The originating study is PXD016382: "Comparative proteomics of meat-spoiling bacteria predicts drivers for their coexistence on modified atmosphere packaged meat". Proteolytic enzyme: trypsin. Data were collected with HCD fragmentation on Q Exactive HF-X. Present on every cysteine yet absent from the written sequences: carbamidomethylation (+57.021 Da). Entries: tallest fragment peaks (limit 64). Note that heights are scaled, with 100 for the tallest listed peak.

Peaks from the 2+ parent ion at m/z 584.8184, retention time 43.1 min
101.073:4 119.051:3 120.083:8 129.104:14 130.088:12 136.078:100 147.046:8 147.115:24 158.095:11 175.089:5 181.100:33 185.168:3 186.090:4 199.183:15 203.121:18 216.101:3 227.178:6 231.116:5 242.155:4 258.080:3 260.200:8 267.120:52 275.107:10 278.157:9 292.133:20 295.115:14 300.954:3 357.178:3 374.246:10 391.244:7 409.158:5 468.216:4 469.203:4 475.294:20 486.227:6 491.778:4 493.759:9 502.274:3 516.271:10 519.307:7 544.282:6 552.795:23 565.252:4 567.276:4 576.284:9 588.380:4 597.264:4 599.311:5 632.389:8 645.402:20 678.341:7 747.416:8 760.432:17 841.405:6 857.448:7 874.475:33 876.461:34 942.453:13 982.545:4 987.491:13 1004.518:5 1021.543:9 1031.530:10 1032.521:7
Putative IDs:
- LLTYIDDTSK	confident, 99%
Mods: none
Elemental formula: C52H85N11O19
Calculated monoisotopic mass: 1167.6023 Da
Matched intensity: 27%
Backbone bonds with an ion: 5 of 9
Labelled peaks:
| m/z | ion |
|---|---|
| 147.115 | y1+ |
| 565.252 | y5+ |
| 678.341 | y6+ |
| 841.405 | y7+ |
| 942.453 | y8+ |
| 227.178 | b2+ |
| 129.104 | y1-H2O+ |
| 130.088 | y1-NH3+ |
| 199.183 | a2+ |
| 136.078 | immonium Y |
Another precursor seems to contribute: YQEDIQLMK (2+, m/z 584.30): y2+ 278.157, b2+ 292.133, y3+ 391.244, y4+ 519.307, y5+ 632.389, y6+ 747.416, y7+ 876.461, y8+ 1004.518